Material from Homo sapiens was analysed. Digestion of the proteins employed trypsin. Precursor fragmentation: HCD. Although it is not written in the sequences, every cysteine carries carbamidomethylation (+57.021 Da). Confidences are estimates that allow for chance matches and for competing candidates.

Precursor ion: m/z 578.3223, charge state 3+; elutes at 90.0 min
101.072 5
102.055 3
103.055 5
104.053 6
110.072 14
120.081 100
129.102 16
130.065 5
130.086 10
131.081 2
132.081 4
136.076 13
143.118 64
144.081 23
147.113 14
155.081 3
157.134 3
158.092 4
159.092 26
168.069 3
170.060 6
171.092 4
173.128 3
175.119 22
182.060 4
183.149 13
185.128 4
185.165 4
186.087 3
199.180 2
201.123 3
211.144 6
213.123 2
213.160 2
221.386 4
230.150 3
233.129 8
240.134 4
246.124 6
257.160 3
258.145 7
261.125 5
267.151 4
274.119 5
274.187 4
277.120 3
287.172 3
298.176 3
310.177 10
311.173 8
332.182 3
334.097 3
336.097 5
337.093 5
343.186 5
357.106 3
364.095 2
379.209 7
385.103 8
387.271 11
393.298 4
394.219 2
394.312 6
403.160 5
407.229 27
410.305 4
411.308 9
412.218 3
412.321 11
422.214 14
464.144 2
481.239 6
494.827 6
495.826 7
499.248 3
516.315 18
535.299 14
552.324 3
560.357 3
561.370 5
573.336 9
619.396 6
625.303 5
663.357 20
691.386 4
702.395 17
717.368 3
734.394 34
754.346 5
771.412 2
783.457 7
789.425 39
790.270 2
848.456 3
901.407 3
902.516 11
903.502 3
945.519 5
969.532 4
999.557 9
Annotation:
imm Q: 101.072
imm E: 102.055
imm H: 110.072
a(1): 129.102
y(1)-NH3: 158.092
imm W: 159.092
y(1): 175.119
a(2): 257.160
y(2): 274.187
internal-PLS: 298.176
b(5)^2: 332.182
y(5)-NH3^2: 343.186
internal-QHI: 379.209
y(3): 387.271
a(3): 394.219
internal-SWE: 403.160
b(3): 422.214
y(4): 516.315
b(4): 535.299
b(5): 663.357
y(5): 702.395
b(6)-NH3: 717.368
b(6): 734.394
y(6)-H2O: 771.412
y(6): 789.425
y(7): 902.516
y(8): 999.557
ID: [Carbamyl]-LQHIQAPLSWELVR
Assignment confidence: secure
PTMs: carbamylation on the N-terminus
Molecular formula: C79H125N23O21
Error: +1.7 ppm
Intensity explained: 36%
Bonds covered: 11 of 13
Protein: Thiol S-methyltransferase TMT1A (TMT1A, Q9H8H3)
Organism: Homo sapiens
Order taken from the database: L1-H3